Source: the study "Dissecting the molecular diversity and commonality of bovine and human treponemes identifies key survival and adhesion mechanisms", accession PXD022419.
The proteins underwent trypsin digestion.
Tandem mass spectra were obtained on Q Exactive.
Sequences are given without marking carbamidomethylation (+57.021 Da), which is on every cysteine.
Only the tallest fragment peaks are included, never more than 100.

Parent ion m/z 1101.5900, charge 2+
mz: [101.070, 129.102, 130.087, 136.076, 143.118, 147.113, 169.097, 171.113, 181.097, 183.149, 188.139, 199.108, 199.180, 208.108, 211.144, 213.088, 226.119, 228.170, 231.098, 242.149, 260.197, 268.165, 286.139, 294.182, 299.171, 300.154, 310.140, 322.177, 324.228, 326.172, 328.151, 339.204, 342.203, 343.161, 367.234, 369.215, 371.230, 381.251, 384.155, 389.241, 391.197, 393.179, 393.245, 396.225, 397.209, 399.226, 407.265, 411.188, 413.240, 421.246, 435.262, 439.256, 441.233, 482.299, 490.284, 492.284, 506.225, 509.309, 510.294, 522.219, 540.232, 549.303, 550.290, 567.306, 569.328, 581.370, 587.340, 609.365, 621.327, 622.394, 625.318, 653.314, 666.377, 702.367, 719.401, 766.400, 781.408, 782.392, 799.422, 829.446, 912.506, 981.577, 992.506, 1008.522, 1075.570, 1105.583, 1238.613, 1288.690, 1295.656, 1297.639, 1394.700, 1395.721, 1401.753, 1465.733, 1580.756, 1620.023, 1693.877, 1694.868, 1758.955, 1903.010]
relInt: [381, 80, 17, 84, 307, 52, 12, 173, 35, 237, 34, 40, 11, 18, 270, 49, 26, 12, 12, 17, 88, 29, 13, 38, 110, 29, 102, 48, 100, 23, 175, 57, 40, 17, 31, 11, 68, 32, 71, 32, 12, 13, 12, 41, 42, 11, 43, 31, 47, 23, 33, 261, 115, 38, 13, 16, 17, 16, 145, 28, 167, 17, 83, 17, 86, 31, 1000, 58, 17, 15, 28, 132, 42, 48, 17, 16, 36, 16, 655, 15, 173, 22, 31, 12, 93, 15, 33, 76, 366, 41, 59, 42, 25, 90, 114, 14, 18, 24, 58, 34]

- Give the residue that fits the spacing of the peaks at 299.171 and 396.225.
  A difference of 97.054 is observed; it matches proline (P), residue mass 97.053.

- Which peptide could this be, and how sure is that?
  GIQPLLDAVGYYLPDPTEIK [very high, 99%]

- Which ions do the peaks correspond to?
  101.070 imm. Q, 129.102 y1-H2O, 130.087 y1-NH3, 136.076 imm. Y, 143.118 a2, 147.113 y1, 171.113 b2, 181.097 PT-H2O internal, 183.149 PL-CO internal, 199.108 PT internal, 211.144 PL internal, 213.088 PD internal, 226.119 QP internal, 231.098 TE internal, 242.149 IQ internal, 260.197 y2, 286.139 DAV internal, 299.171 b3, 300.154 LDA internal, 310.140 PDP internal, 324.228 PLL internal, 326.172 LPD internal, 328.151 PTE internal, 339.204 IQP internal, 342.203 LLD internal, 343.161 DAVG internal, 371.230 y3-H2O, 384.155 GYY internal, 389.241 y3, 391.197 AVGY internal, 396.225 b4, 399.226 LDAV internal, 411.188 PDPT internal, 413.240 LLDA internal, 439.256 PLLD internal, 441.233 PTEI internal, 490.284 y4, 492.284 b5-NH3, 509.309 b5, 510.294 PLLDA internal, 540.232 PDPTE internal, 569.328 y5-H2O, 587.340 y5, 609.365 PLLDAV internal, 622.394 b6, 653.314 PDPTEI internal, 702.367 y6, 781.408 y7-H2O, 782.392 y7-NH3, 799.422 y7, 912.506 y8, 1075.570 y9, 1295.656 y11, 1693.877 y15, 1694.868 b16-H2O

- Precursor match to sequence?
  The theoretical value, m/z 1101.5883, yields a relative error of +1.6 ppm.